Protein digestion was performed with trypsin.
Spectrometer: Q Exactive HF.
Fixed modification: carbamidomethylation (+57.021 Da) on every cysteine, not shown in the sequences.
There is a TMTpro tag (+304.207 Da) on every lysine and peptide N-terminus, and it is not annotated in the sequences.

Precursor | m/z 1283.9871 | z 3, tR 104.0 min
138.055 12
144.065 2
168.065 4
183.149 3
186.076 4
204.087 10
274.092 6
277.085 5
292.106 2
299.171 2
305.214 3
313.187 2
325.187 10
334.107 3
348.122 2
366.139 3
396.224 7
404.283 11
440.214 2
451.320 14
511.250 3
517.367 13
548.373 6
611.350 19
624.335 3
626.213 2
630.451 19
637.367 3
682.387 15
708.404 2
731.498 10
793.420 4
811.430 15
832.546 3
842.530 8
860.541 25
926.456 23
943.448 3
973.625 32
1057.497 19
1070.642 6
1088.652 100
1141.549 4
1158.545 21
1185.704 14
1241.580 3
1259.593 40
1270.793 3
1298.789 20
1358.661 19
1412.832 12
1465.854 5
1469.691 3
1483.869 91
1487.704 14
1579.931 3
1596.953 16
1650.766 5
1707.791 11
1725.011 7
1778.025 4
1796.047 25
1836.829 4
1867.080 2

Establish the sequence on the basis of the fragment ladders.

Precursor m/z 1283.9871, charge 3+, neutral mass 3848.939 Da.

Starting from water plus a proton (19.018), the y series reads from the C-terminus:
y1 451.320: +432.302 = K(+304.21)
y2 611.350: +160.030 = C(+57.02)
y3 682.387: +71.037 = A
y4 811.430: +129.043 = E
y5 926.456: +115.026 = D
y6 1057.497: +131.041 = M
y7 1158.545: +101.048 = T
y8 1259.593: +101.048 = T
y9 1358.661: +99.068 = V
y10 1487.704: +129.043 = E
y11 1650.766: +163.062 = Y
y12 1707.791: +57.025 = G
y13 1836.829: +129.038 = E
Final y -> MH+: 2013.12 = residues not identified by this step

b ions, from the N-terminus, starting at a proton (1.007):
b1 404.283: +403.276 = V with the terminal +304.21
b2 517.367: +113.084 = L/I
b3 630.451: +113.084 = L/I
b4 731.498: +101.047 = T
b5 860.541: +129.043 = E
b6 973.625: +113.084 = L/I
b7 1088.652: +115.027 = D
b8 1185.704: +97.052 = P
b9 1298.789: +113.085 = L/I
b10 1412.832: +114.043 = N
b11 1483.869: +71.037 = A
b12 1596.953: +113.084 = L/I
b13 1725.011: +128.058 = Q
b14 1796.047: +71.036 = A
b15 1867.080: +71.033 = A

b 1867.080 plus y 1836.829 differs from the neutral mass plus two protons by 147.05 = M(+15.99)

Matched peptide: VIITEIDPINALQAAM[+15.9949]EGYEVTTMDEACK. Calculated mass: 3848.938 Da. These steps cannot tell L from I.

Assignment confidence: 99%
Matched peaks: [(277.085, "int M[+15.9949]E"), (299.171, "int INA"), (305.214, "intact tag"), (313.187, "int ALQ"), (325.187, "int PIN"), (334.107, "int M[+15.9949]EG"), (348.122, "int AM[+15.9949]E"), (396.224, "int PINA"), (404.283, "b1"), (440.214, "int DPIN"), (451.320, "y1"), (517.367, "b2"), (611.350, "y2"), (630.451, "b3"), (637.367, "int PINALQ"), (682.387, "y3"), (731.498, "b4"), (793.420, "y4-H2O"), (811.430, "y4"), (832.546, "a5"), (842.530, "b5-H2O"), (860.541, "b5"), (926.456, "y5"), (973.625, "b6"), (1057.497, "y6"), (1070.642, "b7-H2O"), (1088.652, "b7"), (1158.545, "y7"), (1185.704, "b8"), (1241.580, "y8-H2O"), (1259.593, "y8"), (1270.793, "a9"), (1298.789, "b9"), (1358.661, "y9"), (1412.832, "b10"), (1465.854, "b11-H2O"), (1469.691, "y10-H2O"), (1483.869, "b11"), (1487.704, "y10"), (1579.931, "b12-NH3"), (1596.953, "b12"), (1650.766, "y11"), (1707.791, "y12"), (1725.011, "b13"), (1778.025, "b14-H2O"), (1796.047, "b14"), (1836.829, "y13"), (1867.080, "b15")]